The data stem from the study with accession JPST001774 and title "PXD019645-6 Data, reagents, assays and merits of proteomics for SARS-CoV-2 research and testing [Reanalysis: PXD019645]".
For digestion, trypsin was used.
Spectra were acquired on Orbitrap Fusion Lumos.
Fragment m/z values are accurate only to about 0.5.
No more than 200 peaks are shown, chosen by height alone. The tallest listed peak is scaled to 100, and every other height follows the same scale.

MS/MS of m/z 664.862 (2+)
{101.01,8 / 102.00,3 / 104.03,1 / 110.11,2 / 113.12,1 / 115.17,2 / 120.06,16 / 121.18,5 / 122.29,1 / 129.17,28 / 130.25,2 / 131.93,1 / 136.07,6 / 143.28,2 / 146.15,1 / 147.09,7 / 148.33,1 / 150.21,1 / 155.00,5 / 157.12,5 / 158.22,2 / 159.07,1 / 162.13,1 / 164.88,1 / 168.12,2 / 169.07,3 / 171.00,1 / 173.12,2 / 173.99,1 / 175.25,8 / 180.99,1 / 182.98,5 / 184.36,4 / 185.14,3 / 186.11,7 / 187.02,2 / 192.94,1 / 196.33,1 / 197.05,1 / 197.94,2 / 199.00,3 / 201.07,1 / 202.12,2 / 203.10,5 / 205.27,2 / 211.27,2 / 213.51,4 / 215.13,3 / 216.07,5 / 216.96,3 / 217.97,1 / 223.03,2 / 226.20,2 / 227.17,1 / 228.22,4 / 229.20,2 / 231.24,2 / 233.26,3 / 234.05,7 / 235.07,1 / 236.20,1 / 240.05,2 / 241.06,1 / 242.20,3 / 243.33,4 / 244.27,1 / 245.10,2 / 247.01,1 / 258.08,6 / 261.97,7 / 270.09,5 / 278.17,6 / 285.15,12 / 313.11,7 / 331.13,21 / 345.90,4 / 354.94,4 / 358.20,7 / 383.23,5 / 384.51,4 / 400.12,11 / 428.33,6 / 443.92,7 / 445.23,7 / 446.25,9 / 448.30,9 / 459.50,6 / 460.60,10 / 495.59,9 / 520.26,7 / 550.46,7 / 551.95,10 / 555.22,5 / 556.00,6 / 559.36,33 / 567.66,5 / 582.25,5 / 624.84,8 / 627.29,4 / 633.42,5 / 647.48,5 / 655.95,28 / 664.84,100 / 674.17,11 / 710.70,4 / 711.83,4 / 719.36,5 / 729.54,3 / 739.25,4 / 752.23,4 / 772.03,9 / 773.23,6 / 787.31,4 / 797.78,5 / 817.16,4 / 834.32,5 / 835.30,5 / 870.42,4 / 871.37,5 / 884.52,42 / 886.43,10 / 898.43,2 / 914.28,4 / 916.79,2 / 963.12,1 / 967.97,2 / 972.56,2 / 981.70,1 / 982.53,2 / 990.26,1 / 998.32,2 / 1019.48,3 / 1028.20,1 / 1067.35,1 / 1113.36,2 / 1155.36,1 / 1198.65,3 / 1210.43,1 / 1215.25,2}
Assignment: KSDNPLDIAVTR, 0.99
Mods: none; Calculated mass: 1327.7096 Da; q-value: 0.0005; Measured neutral mass: 1327.709 Da
Assigned peaks: 175.25 [y1]; 446.25 [y4]; 559.36 [y5]; 884.52 [y8]; 216.07 [b2]; 331.13 [b3]; 445.23 [b4]; 157.12 [y1-H2O]; 358.20 [y3-NH3]; 313.11 [b3-H2O]; 101.01 [a1]; 655.95 [parent-H2O++]